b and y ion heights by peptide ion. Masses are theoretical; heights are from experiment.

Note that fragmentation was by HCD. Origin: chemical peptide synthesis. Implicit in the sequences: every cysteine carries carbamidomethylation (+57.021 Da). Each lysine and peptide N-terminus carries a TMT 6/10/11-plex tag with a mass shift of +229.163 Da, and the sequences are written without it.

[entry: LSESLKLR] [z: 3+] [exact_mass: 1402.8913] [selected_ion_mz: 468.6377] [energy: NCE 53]
mz	relative abundance	label
175.119	100.00	y1
343.254	47.00	b1
430.286	32.01	b2
559.329	31.01	b3
646.361	20.00	b4
531.329	18.99	y7²⁺
288.203	14.00	y2
759.445	3.00	b5
423.292	1.00	y5²⁺

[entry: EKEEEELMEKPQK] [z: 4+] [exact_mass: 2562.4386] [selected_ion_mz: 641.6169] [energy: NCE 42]
mz	relative abundance	label
601.387	100.00	y3
616.824	68.02	b6²⁺
376.276	41.99	y1
673.366	36.01	b7²⁺
552.303	24.00	b5²⁺
504.334	16.00	y2
479.826	15.00	y4²⁺
487.782	14.00	b4²⁺
1232.641	13.00	b6
738.886	12.00	b8²⁺
423.260	11.00	b3²⁺
359.213	10.00	b1
609.868	8.00	y6²⁺
655.027	7.00	b10³⁺
666.410	7.00	y7²⁺
1103.599	7.00	b5
1345.725	7.00	b7
301.197	5.00	y3²⁺
544.347	5.00	y5²⁺
1605.808	5.00	b9
358.739	4.00	b2²⁺
859.974	4.00	y10²⁺
958.645	4.00	y4
974.556	4.00	b4
1476.766	4.00	b8
730.931	3.00	y8²⁺
795.452	3.00	y9²⁺
845.513	3.00	b3
1087.688	3.00	y5
687.378	2.00	b11³⁺
716.471	2.00	b2
735.752	2.00	y12³⁺
982.037	2.00	b10²⁺
1218.728	2.00	y6
730.064	1.00	b12³⁺
924.495	1.00	y11²⁺

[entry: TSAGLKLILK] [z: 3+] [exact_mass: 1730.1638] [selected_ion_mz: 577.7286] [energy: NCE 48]
mz	relative abundance	label
376.276	100.00	y1
489.360	71.00	y2
508.829	54.98	b6²⁺
546.308	52.98	b4
331.218	41.99	b1
659.393	36.01	b5
602.444	35.01	y3
418.250	34.01	b2
565.371	33.01	b7²⁺
715.528	28.00	y4
489.287	27.00	b3
700.984	7.00	y9²⁺
678.455	5.00	b9²⁺
536.897	4.00	y5²⁺
593.439	4.00	y6²⁺
657.468	4.00	y8²⁺
1016.650	4.00	b6

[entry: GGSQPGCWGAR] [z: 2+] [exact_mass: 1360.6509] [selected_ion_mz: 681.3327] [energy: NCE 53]
mz	relative abundance	label
559.304	100.00	b4
175.119	91.02	y1
431.245	79.00	b3
344.213	37.01	b2
287.192	29.00	b1
303.178	18.01	y3
489.257	17.00	y4
713.378	14.00	b6
803.362	10.00	y7
246.156	9.00	y2
538.241	6.00	y10²⁺
656.357	5.00	b5
649.287	3.00	y5
706.309	3.00	y6
873.409	3.00	b7